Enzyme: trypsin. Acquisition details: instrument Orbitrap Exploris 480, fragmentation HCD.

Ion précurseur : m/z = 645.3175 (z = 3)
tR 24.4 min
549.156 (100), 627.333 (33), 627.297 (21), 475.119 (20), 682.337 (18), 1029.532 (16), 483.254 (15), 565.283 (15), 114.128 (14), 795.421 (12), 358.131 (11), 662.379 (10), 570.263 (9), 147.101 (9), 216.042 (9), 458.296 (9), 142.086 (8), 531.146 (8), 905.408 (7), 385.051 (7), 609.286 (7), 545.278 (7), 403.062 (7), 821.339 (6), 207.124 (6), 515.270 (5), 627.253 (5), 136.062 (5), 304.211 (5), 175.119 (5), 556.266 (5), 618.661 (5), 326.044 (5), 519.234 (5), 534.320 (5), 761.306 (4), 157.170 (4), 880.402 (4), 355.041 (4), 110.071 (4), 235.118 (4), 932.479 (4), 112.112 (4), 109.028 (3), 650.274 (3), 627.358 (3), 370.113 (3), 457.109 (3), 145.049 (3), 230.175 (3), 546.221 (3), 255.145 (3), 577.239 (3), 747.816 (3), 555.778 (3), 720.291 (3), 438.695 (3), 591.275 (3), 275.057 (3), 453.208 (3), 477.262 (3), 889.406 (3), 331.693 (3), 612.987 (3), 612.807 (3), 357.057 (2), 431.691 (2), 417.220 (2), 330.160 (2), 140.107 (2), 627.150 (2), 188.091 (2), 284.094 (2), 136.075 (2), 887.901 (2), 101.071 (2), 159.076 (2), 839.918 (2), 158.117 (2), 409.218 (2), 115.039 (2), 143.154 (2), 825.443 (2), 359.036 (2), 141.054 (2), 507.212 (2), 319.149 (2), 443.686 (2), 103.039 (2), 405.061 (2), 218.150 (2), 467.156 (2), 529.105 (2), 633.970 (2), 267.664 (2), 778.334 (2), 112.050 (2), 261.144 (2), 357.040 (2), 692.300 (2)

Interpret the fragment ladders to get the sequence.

The uncharged mass of the precursor at m/z 645.3175 (3+) is 1932.931 Da.

y series, C-terminal residue first, counted from water plus a proton (19.018):
y1 175.119: +156.101 = R
y3 417.220: +242.101 = a mass that would fit N + Q
y4 545.278: +128.058 = Q
y5 682.337: +137.059 = H
y6 795.421: +113.084 = L/I
y7 932.479: +137.058 = H
y8 1029.532: +97.053 = P
Delta mass, final y ion to intact peptide (MH+): 904.41 = an open gap

In the b series, reading runs from the N-terminus and begins at a proton (1.007):
b2 534.320: +533.313 = a mass that would fit Q + T, after taking off the terminal +304.21
b3 662.379: +128.059 = Q
b4 905.408: +243.029 = Y(+79.97)

These singly charged ions give only part of the sequence: <533.313>QY[+79.9663]PHLHQ<242.101>R. L is written for L/I.

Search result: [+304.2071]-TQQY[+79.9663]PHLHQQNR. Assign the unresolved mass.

533.313 = [+304.2071]-TQ (calculated 533.313)
242.101 = QN (calculated 242.102)
The peptide's calculated mass is 1932.928 Da.

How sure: confident
Marked peaks:
ion	m/z
y5+	682.337
y8+	1029.532
y6+	795.421
b3+	662.379
b6++	570.263
imm(Y(ph))	216.042
b4+	905.408
y4+	545.278
y8++	515.270
y1+	175.119
b2+	534.320
imm(H)	110.071
y7+	932.479
y3+	417.220
imm(Y)	136.075
imm(Q)	101.071
y10-NH3++	692.300